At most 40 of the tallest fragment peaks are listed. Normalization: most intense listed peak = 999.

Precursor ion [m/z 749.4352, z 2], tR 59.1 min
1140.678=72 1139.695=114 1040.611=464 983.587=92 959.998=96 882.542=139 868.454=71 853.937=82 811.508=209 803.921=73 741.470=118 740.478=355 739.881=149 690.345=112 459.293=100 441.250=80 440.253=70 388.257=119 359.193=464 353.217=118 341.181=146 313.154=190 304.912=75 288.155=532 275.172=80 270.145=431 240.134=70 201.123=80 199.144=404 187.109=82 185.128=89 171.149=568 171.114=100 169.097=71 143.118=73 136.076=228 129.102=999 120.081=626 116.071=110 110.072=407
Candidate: SSLAVGTAAPALALGAK (99%)
Mods: none
Molecular formula: C66H116N18O21
Error: -0.3 ppm
Intensity explained: 53%
Backbone bonds with an ion: 9 of 16
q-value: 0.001
Source protein: Uncharacterized protein (HERILL_LOCUS8358, A0A7R8URQ8)
Species: Hermetia illucens
Measured neutral mass: 1496.856 Da
Order not fixed by the main ion series: S1-L3, A9-L12, G15-K17
Assignments: y3 at 275.172; y4 at 388.257; y5 at 459.293; y9 at 811.508; y10 at 882.542; y11 at 983.587; y12 at 1040.611; b3 at 288.155; b4 at 359.193; y1-H2O at 129.102; y2-NH3 at 201.123; b3-H2O at 270.145; b4-H2O at 341.181; b5-H2O at 440.253; internal AV-CO at 143.118; internal AP at 169.097; internal AV at 171.114; internal LA at 185.128; internal AAP at 240.134; internal APAL at 353.217

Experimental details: The sample derives from Hermetia illucens. Experimental condition: material: whole larvae; time: fifth-instar larvae, 24 h after challenge; treatment: untreated control; extract: 8 M urea lysate, ultrafiltration filtrate (peptides). No protease was used to prepare these peptides. Mass spectrometer: Q Exactive HF-X. Fragmentation method: HCD.